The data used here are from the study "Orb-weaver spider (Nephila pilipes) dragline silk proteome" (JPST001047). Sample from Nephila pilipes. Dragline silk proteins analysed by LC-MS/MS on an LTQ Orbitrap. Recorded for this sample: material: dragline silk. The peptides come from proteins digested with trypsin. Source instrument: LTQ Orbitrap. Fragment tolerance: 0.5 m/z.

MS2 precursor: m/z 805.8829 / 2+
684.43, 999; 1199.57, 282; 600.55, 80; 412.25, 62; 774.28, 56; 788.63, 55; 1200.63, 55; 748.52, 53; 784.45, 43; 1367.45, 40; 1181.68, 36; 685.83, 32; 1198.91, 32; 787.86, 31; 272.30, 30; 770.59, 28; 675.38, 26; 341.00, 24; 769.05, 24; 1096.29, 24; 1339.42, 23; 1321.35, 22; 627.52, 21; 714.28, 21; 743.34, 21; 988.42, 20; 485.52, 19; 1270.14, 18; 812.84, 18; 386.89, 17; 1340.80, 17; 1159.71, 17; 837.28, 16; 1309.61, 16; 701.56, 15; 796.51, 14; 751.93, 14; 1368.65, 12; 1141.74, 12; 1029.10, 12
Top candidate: DQPAPNTIC[+57.0215]ENVPR
P(correct): 99%
Calculated monoisotopic mass: 1609.7519 Da; Cleavages seen: 6 of 13; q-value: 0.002; From protein: Spider silk-constituting element SpiCE-NMa2A1 (SpiCE-NMa2A1, A0A8X6UPN3); Residues: 34-47; Protein's organism: Nephila pilipes
Fragment annotation:
* 272.30 = y2
* 341.00 = b3
* 412.25 = b4
* 600.55 = y10 2+
* 675.38 = y12-H2O 2+
* 684.43 = y12 2+
* 748.52 = y13 2+
* 774.28 = y6
* 837.28 = b8
* 1181.68 = y10-H2O
* 1199.57 = y10
* 1200.63 = y10 M+1
* 1321.35 = b12-H2O
* 1339.42 = b12
* 1367.45 = y12
* 1368.65 = y12 M+1